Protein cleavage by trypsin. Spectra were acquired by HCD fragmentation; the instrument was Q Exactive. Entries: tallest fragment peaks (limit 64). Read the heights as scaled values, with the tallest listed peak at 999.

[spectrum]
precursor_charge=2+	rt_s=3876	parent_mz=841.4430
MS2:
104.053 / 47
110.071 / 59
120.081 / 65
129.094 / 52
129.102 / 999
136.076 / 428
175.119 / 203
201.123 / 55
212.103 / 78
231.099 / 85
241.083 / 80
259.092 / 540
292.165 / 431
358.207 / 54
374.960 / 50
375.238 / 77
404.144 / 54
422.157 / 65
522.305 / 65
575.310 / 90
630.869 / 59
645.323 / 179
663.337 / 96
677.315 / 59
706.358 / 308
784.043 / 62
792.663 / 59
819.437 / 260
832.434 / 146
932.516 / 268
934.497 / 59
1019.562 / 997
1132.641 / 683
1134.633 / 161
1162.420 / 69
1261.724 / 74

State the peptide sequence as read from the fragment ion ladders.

Taking the precursor at m/z 841.4430 with its charge of 2+, we get a neutral mass of 1680.871 Da.

y ions: C-terminus first, starting mass water plus a proton (19.018):
y1 175.119: +156.101 = R
y3 375.238: +200.119 = a gap consistent with L/I + S, or T + V
y5 575.310: +200.072 = a gap consistent with A + E
y6 706.358: +131.048 = M
y7 819.437: +113.079 = L/I
y8 932.516: +113.079 = L/I
y9 1019.562: +87.046 = S
y10 1132.641: +113.079 = L/I
Subtracting the last y ion from MH+: 549.24 = a gap, not read here

Reading the b ions from the N-terminus, with a proton (1.007) as the start:
b2 259.092: +258.085 = maybe E + E
b3 422.157: +163.065 = Y
b5 663.337: +241.180 = a gap consistent with K + L/I

From b 422.157, y 1132.641 and the neutral mass: 128.09 = K

That gives [258.085]YKLSLLM[200.072][200.119]R; these steps do not settle the rest. Read L as L or I.

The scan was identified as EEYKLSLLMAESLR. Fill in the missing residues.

258.085 = EE (calculated 258.085)
200.072 = AE (calculated 200.080)
200.119 = SL (calculated 200.116)
Peptide mass: 1680.876 Da (calculated).

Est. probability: 0.99
Assignments: imm M at 104.05; imm Y at 136.08; y1 at 175.12; int. LS at 201.12; a2 at 231.10; b2-H2O at 241.08; b2 at 259.09; int. YK at 292.17; y3-NH3 at 358.21; y3 at 375.24; b3-H2O at 404.14; b3 at 422.16; y5 at 575.31; y11²⁺ at 630.87; b5-H2O at 645.32; b5 at 663.34; y6 at 706.36; y7 at 819.44; precursor-H2O²⁺ at 832.43; y8 at 932.52; y9 at 1019.56; y10 at 1132.64